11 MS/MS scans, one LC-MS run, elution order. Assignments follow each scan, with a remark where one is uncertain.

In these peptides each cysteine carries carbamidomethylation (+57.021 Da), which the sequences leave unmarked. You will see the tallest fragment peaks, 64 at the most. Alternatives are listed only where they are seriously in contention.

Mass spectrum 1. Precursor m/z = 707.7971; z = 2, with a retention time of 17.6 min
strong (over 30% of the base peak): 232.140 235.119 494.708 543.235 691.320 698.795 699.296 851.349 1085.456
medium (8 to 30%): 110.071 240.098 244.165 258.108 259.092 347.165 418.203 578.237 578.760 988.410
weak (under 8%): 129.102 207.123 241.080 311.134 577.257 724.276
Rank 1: EQAPHCICAN(deam)GR as its M+1 isotope
P(correct): 55%
Other possibilities: EQ(deam)APHCICAN(deam)GR [30%]
Deamidation and a 13C precursor both add about 1 Da.
Taxon: Homo sapiens
Neutral mass: 1413.580 Da (M+1 peak)
Ions assigned, assuming the first: 110.071 immonium H, 207.123 PH-CO internal, 232.140 y2, 235.119 PH internal, 240.098 b2-H2O, 241.080 b2-NH3, 258.108 b2, 311.134 b3-H2O, 347.165 y3, 418.203 y4, 494.708 y8++, 543.235 y9++, 578.237 y5, 578.760 y10++, 691.320 y6, 698.795 precursor-NH3++, 699.296 precursor-NH3++ iso1, 851.349 y7, 988.410 y8, 1085.456 y9

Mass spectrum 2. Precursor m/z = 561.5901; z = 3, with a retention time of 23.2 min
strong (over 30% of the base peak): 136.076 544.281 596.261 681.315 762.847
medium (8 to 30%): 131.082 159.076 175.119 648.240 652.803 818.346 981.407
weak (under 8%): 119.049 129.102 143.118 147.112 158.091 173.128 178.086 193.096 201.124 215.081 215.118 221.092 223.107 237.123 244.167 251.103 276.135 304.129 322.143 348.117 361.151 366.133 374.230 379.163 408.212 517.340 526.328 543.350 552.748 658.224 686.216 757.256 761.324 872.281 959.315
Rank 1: GTYGLSCQ(deam)RDPNTGR
P(correct): 98%
Theoretical neutral mass: 1681.7478 Da
Precursor error: +0.4 ppm
Bond coverage: 8 of 14
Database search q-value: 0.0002
Taxon: Homo sapiens
Neutral mass: 1681.748 Da
Ions assigned: 131.082 a2, 136.076 immonium Y, 158.091 y1-NH3, 159.076 b2, 173.128 LS-CO internal, 175.119 y1, 193.096 YG-CO internal, 201.124 LS internal, 215.118 y2-NH3, 221.092 YG internal, 304.129 b3-H2O, 322.143 b3, 361.151 b4-H2O, 379.163 b4, 408.212 y7++, 544.281 y5, 552.748 y9++, 596.261 y10++, 652.803 y11++, 681.315 y12++, 762.847 y13++

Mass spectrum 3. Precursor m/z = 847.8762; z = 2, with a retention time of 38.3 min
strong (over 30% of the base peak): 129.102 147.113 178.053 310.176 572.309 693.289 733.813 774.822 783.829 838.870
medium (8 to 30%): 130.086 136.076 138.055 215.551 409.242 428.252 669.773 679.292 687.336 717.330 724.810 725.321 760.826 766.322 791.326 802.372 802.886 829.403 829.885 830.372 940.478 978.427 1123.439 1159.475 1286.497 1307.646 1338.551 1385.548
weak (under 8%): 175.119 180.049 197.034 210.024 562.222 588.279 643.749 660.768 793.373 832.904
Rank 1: LDKACEPGVDYVYK with a calcium ion in place of two protons (+37.947 Da) (unlocalised)
P(correct): 90%
Neutral mass: 1693.738 Da
Ions assigned: 129.102 y1-H2O, 130.086 y1-NH3, 136.076 immonium Y, 147.113 y1, 310.176 y2, 409.242 y3, 428.252 b4, 562.222 b10++, 572.309 y4, 588.279 b5, 643.749 b11++, 660.768 y11-H2O++, 669.773 y11++, 693.289 b12++, 717.330 b6, 724.810 y12-H2O++, 733.813 y12++, 766.322 b13-NH3++, 774.822 b13++, 791.326 y13++, 838.870 precursor-H2O++, 978.427 y8, 1123.439 b10, 1286.497 b11, 1338.551 y11, 1385.548 b12

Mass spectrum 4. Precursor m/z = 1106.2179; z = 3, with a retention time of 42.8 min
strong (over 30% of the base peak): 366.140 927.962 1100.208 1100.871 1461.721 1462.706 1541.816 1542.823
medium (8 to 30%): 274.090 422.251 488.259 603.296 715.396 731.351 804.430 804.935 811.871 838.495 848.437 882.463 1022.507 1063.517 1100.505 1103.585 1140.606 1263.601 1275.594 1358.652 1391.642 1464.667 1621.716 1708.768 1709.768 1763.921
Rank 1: KGHVLFRPTVSQ(deam)QQSCPTCSTSLLNGHFK as its M+1 isotope
P(correct): 55%
Other possibilities: KGHVLFRPTVSQQ(deam)QSCPTCSTSLLNGHFK as its M+1 isotope [35%]
Taxon: Homo sapiens
Neutral mass: 3315.632 Da (M+1 peak)
Ions assigned, assuming the first: 422.251 b4, 488.259 y4, 715.396 y6, 731.351 y13++, 804.430 b14++, 804.935 b14++ iso1, 838.495 b7, 927.962 b16++, 1100.208 precursor-NH3+++, 1103.585 y10, 1263.601 y11, 1461.721 y13, 1621.716 y14, 1708.768 y15, 1709.768 y15 iso1

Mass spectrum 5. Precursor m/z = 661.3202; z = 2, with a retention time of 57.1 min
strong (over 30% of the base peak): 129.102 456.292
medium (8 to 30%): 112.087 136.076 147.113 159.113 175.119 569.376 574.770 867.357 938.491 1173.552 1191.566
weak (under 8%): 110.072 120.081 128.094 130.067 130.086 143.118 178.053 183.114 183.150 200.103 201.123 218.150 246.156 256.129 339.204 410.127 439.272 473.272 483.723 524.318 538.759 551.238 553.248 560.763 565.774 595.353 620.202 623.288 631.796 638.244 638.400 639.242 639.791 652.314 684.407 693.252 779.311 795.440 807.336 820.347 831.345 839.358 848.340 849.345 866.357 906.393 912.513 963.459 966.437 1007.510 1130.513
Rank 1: DLKVEDIPLAR, carrying an iron(III) ion in place of three protons (+52.911 Da) at an undetermined site
P(correct): 90%
Taxon: Homo sapiens
Neutral mass: 1320.626 Da
Ions assigned: 112.087 immonium R-NH3, 175.119 y1, 246.156 y2, 410.127 b3, 439.272 y4-NH3, 456.292 y4, 569.376 y5, 638.244 b5, 652.314 precursor-H2O++, 684.407 y6, 795.440 y7-H2O, 848.340 b7-H2O, 866.357 b7, 912.513 y8, 1130.513 b10-NH3

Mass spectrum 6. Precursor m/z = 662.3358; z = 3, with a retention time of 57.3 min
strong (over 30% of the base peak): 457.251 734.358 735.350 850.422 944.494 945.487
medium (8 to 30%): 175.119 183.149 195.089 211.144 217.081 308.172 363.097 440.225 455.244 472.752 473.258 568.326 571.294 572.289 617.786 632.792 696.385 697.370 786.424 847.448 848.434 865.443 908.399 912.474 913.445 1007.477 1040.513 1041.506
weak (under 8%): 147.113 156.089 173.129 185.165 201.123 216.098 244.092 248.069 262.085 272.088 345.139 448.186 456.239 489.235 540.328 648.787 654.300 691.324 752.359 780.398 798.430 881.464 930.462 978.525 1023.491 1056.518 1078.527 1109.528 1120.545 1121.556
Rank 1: GHLFLQ(deam)TDQPIYNPGQR
P(correct): 85%
Other possibilities: GHLFLQTDQ(deam)PIYNPGQR [5%]
These differ only in where the modification sits.
Theoretical neutral mass: 1983.9803 Da
Precursor error: +2.7 ppm
Bond coverage: 13 of 16
Neutral mass: 1983.986 Da
Ions assigned, assuming the first: 175.119 y1, 183.149 PI-CO internal, 195.089 b2, 211.144 PI internal, 216.098 DQ-CO internal, 217.081 TD internal, 244.092 DQ internal, 308.172 b3, 345.139 TDQ internal, 440.225 y4-NH3, 455.244 b4, 457.251 y4, 472.752 y8++, 540.328 a5, 568.326 b5, 571.294 y5, 697.370 b6, 734.358 y6, 780.398 b7-H2O, 798.430 b7, 847.448 y7, 913.445 b8, 944.494 y8, 1023.491 b9-H2O, 1041.506 b9, 1120.545 b10-H2O, 1121.556 b10-H2O iso1

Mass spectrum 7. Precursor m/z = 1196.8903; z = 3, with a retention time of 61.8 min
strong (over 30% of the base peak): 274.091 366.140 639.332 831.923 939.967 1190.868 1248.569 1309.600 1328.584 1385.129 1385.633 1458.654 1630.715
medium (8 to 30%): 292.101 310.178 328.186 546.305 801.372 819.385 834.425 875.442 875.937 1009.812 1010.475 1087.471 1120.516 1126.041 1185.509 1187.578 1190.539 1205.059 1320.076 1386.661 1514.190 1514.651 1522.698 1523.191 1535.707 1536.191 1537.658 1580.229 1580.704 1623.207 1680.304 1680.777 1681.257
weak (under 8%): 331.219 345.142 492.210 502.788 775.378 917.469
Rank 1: EVVTDQFLCSGTQEDESPCKGESGGAVFLERR as its M+1 isotope
P(correct): 99%
Theoretical neutral mass: 3586.6304 Da
Bond coverage: 17 of 31
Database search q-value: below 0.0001
Taxon: Homo sapiens
Neutral mass: 3587.649 Da (M+1 peak)
Ions assigned: 310.178 b3-H2O, 328.186 b3, 331.219 y2, 345.142 TDQ internal, 492.210 TDQF internal, 502.788 y9++, 546.305 y10++, 639.332 y12++, 801.372 b7-H2O, 819.385 b7, 831.923 y15++, 875.442 y16++, 875.937 y16++ iso1, 939.967 y17++, 1120.516 y30+++, 1126.041 y20++, 1190.539 precursor-H2O+++, 1190.868 precursor-NH3+++, 1205.059 y22++, 1248.569 y23++, 1320.076 y24-NH3++, 1328.584 y24++, 1385.129 y25++, 1385.633 y25++ iso1, 1458.654 y26++, 1514.190 y27-NH3++, 1522.698 y27++, 1523.191 y27++ iso1, 1580.229 y28++, 1630.715 y29++

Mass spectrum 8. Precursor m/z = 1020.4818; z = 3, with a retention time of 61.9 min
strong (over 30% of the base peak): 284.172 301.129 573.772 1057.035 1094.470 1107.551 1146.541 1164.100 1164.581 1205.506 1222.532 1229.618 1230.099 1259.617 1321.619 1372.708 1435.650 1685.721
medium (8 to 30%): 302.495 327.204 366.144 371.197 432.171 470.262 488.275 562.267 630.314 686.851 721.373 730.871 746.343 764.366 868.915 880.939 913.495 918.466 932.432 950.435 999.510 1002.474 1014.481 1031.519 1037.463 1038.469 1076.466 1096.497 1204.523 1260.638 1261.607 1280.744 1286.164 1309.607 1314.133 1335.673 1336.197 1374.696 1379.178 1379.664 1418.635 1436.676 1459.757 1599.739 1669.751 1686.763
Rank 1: YHMKADSVVDLLSYNVQGSGETTYDHK as its M+2 isotope
P(correct): 99%
Theoretical neutral mass: 3056.4186 Da
Bond coverage: 18 of 26
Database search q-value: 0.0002
Taxon: Homo sapiens
Neutral mass: 3058.424 Da (M+2 peak)
Ions assigned: 284.172 y2, 301.129 b2, 432.171 b3, 562.267 y4, 573.772 b10++, 630.314 b11++, 686.851 b12++, 721.373 b13-H2O++, 746.343 b6, 764.366 y6, 868.915 b15++, 918.466 b16++, 932.432 b8, 950.435 y8, 1002.474 b18-NH3++, 1014.481 b9-NH3, 1031.519 b9, 1037.463 y9, 1038.469 y9 iso1, 1076.466 y10-H2O, 1094.470 y10, 1146.541 b10, 1204.523 y11-H2O, 1205.506 y11-NH3, 1222.532 y11, 1259.617 b11, 1321.619 y12, 1372.708 b12, 1379.178 y25++, 1418.635 y13-NH3, 1435.650 y13, 1459.757 b13, 1685.721 y15

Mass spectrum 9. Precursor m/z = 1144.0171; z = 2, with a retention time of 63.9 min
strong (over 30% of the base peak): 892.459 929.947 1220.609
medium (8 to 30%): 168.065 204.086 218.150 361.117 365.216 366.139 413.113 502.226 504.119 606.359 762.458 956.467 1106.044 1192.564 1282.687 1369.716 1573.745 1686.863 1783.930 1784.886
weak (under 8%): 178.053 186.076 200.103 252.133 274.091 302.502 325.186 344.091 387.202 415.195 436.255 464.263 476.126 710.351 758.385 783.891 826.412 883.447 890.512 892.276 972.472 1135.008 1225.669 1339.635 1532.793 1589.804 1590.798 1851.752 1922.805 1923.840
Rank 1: unknown
Neutral mass: 2286.020 Da

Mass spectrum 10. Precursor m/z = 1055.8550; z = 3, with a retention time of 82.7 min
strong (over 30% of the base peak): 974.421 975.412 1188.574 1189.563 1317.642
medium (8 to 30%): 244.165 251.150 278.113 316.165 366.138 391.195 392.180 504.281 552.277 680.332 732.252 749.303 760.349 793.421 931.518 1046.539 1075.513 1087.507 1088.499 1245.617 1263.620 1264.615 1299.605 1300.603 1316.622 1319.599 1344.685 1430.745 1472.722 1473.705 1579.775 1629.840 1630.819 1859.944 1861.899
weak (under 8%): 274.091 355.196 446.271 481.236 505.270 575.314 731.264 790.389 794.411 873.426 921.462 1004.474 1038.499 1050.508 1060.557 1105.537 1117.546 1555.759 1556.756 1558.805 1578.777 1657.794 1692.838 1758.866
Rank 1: YN(deam)ILPEKEEFPFALGVQTLPQTCDEPK as its M+1 isotope
P(correct): 85%
Other possibilities: something else [15%]
Theoretical neutral mass: 3163.5424 Da
Bond coverage: 12 of 26
Taxon: Homo sapiens
Neutral mass: 3164.543 Da (M+1 peak)
Ions assigned: 244.165 y2, 316.165 PFA internal, 355.196 y3-H2O, 392.180 b3, 505.270 b4, 731.264 PQTCDE internal, 749.303 y6, 760.349 PEKEEF internal, 790.389 b13++, 974.421 y8, 1087.507 y9, 1117.546 b9, 1188.574 y10, 1264.615 b10, 1299.605 y11-NH3, 1300.603 y11-NH3 iso1, 1316.622 y11, 1472.722 y13, 1579.775 b13, 1692.838 b14

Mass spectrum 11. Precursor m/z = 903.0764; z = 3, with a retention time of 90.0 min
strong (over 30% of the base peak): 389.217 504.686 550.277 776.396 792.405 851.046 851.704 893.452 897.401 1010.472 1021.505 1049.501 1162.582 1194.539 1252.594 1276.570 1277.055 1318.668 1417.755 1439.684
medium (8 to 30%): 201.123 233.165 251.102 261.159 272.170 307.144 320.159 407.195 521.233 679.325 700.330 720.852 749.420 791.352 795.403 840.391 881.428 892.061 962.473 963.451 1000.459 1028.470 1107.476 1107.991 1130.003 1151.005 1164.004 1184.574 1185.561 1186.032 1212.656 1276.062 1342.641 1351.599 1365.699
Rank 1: GVYSSDVFDIFPGTYQTLEMFPR, carrying a potassium ion in place of a proton (+37.956 Da) at an undetermined site
P(correct): 90%
Taxon: Homo sapiens
Neutral mass: 2706.207 Da
Ions assigned: 272.170 y2, 320.159 b3, 407.195 b4, 550.277 y4, 679.325 y5, 792.405 y6, 851.046 y21+++, 893.452 y7, 897.401 precursor-NH3+++, 1000.459 y16++, 1021.505 y8, 1151.005 y19++, 1184.574 y9, 1186.032 y20-NH3++, 1194.539 y20++, 1276.062 y21++, 1276.570 y21++ iso1, 1342.641 y11, 1439.684 y12

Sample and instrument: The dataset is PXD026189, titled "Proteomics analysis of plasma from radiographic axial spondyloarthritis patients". Taxonomy: Homo sapiens. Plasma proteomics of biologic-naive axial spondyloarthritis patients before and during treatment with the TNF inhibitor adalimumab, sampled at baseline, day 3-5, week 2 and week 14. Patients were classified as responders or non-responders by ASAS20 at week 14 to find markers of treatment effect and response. Sample details: material: depleted plasma; time: baseline; treatment: none (pre-treatment); clinical group: axial spondyloarthritis, responder. The peptides result from digestion with trypsin. Source instrument: Q Exactive HF.